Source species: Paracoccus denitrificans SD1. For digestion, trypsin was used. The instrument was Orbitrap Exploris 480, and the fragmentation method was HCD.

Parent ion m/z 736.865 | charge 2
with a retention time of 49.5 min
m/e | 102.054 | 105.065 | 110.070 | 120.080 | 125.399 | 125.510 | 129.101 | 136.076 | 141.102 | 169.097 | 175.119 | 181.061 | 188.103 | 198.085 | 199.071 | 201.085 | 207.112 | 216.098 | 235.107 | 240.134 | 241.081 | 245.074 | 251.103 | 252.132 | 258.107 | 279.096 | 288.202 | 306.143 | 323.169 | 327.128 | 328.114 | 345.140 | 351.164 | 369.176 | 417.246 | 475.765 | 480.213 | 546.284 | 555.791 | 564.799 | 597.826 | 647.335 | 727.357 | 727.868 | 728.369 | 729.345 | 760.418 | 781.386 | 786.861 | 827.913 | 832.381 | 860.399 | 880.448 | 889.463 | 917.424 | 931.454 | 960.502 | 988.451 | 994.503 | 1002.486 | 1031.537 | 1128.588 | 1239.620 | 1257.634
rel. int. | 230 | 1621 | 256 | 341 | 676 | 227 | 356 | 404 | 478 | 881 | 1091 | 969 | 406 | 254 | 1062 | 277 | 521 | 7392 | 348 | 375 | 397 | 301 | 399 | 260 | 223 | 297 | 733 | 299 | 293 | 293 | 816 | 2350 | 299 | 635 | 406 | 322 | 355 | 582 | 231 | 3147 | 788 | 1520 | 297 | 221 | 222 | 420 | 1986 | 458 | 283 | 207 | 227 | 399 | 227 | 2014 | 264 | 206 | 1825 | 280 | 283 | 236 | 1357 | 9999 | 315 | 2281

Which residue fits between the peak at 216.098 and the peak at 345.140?
The gap amounts to 129.042; the matching residue is glutamate (E) at residue mass 129.043.

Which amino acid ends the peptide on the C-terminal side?
Arginine, i.e. R.

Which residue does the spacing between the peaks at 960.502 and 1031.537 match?
The gap comes to 71.035. The residue that fits is alanine (A), residue mass 71.037.

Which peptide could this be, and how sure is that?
{"SQEPAAELTEEIR": "firm"}

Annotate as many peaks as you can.
ion	m/z
immonium E	102.054
PA-CO internal	141.102
PA internal	169.097
y1	175.119
a2	188.103
b2-H2O	198.085
b2-NH3	199.071
AE internal	201.085
b2	216.098
PAA internal	240.134
QE internal	258.107
y2	288.202
b3-H2O	327.128
b3-NH3	328.114
b3	345.140
EPAA internal	369.176
y3	417.246
y4	546.284
y10-H2O^2	555.791
y10^2	564.799
y5	647.335
y6	760.418
y7	889.463
y8	960.502
y9	1031.537
y10	1128.588
y11-H2O	1239.620
y11	1257.634

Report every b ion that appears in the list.
b2 and b3.

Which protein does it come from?
DUF484 family protein (Pden_2500, A1B4Z3), residues 2 to 14.